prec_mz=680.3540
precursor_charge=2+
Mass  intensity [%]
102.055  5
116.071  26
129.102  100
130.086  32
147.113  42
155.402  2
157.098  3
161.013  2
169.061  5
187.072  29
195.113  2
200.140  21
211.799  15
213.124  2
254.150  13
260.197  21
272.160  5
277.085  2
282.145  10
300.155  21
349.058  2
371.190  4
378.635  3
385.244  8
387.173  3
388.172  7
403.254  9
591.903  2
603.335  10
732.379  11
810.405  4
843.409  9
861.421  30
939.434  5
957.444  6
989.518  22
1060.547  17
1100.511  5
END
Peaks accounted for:
147.113	y1 +K
260.197	y2 +L
403.254	y3 +E(+14.02)
603.335	y5 +AE
732.379	y6 +E
861.421	y7 +E
989.518	y8 +K
1060.547	y9 +A
187.072	b2 +EG
300.155	b3 +I
371.190	b4 +A
957.444	b9
1100.511	b10 +E(+14.02)
129.102	y1-H2O
130.086	y1-NH3
385.244	y3-H2O
843.409	y7-H2O
169.061	b2-H2O
282.145	b3-H2O
810.405	b8-H2O
939.434	b9-H2O
102.055	a1
272.160	a3
200.140	internal-AK
Sequence: EGIAKEEAEE(+14.02)LK (confidence 90%)
Chemical formula: C58H98N14O23 | Precursor error: +0.4 ppm | Matched intensity: 84% | Cleavages seen: 9 of 11 | Taxon: Bacillus subtilis | Order not shown by the fragments: E1-G2, A8-E9

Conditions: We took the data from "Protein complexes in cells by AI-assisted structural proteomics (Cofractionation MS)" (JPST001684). The analysed material came from Bacillus subtilis subsp. subtilis str. 168. Sample details: strain: 168. Proteolysis: trypsin. Run on Q Exactive.